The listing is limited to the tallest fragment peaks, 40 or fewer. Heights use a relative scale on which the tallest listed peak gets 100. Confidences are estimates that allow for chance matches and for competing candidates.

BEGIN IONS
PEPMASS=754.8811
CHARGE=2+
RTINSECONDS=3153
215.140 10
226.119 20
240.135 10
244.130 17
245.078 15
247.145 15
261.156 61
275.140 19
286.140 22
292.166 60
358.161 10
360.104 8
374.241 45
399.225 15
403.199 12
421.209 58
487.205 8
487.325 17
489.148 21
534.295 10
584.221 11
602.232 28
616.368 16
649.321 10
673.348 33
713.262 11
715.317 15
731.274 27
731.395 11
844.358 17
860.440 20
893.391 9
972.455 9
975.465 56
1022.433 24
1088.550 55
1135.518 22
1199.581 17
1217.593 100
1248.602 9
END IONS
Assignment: YKEIDEDEILNK (confident)
Modified residues: none | Chemical formula: C66H105N15O25 | Calculated mass: 1507.7406 Da | Precursor error: +4.7 ppm | Matched intensity: 78% | Cleavages seen: 10 of 11 | Species: Danio rerio | Observed mass: 1507.748 Da | Residues whose order the peaks leave open: N11-K12
Peak annotations:
1217.593,y10
261.156,y2
292.166,b2
421.209,b3
975.465,y8
1088.550,y9
374.241,y3
673.348,y11++
1022.433,b8
1135.518,b9
489.148,internal DEDE
860.440,y7
275.140,b2-NH3
487.325,y4
1199.581,y10-H2O
244.130,y2-NH3
616.368,y5
245.078,internal DE
403.199,b3-H2O
731.395,y6
534.295,b4
358.161,internal EID
649.321,b5
893.391,b7
1248.602,b10
487.205,internal EIDE
360.104,internal DED

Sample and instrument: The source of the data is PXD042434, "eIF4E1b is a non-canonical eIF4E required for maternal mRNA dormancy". The sample was sourced from Danio rerio. For digestion, trypsin was used. Peptide fragmentation: HCD.